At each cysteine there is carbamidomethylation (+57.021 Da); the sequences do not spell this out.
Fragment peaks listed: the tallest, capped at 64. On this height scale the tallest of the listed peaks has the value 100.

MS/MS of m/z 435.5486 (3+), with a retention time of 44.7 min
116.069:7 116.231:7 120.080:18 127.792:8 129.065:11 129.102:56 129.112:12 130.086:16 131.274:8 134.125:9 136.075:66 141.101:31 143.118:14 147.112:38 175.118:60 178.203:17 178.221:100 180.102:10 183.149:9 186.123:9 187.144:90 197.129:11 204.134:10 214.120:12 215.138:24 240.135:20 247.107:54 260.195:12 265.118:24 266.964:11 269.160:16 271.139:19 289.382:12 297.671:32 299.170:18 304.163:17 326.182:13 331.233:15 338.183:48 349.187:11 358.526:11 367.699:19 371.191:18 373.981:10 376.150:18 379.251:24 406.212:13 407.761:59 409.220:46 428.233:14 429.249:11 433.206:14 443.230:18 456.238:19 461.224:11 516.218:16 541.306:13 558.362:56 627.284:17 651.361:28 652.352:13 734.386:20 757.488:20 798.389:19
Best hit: EYTLM[+15.9949]K[+114.0429]AYR
Probability: 99%
Could also be: none in contention
PTMs: oxidation on M5 and a diglycine remnant of ubiquitin on K6
Elemental formula: C57H89N15O18S
Calculated monoisotopic mass: 1303.6231 Da
Mass error: +0.7 ppm
Source protein: Claudin domain-containing protein 1 (CLDND1, Q9NY35)
Protein positions: 243-251
Precursor neutral mass: 1303.624 Da
Peak labels:
175.118  y1 +R
338.183  y2 +Y
409.220  y3 +A
651.361  y4 +K[+114.0429]
326.182  y4++
798.389  y5 +M[+15.9949]
456.238  y6++ +L
376.150  b3-H2O
265.118  a2
129.112  immonium R
136.075  immonium Y

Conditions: Organism of origin: Homo sapiens. Experimental condition: strain: HEK293T; material: cells; genotype: mysterin ATPase mutant (K2426A/K2775A) overexpression; extract: K-ε-GG ubiquitin remnant peptide enrichment. Proteolytic enzyme: trypsin. For these measurements the instrument was Orbitrap Fusion Lumos and fragmentation was done by HCD.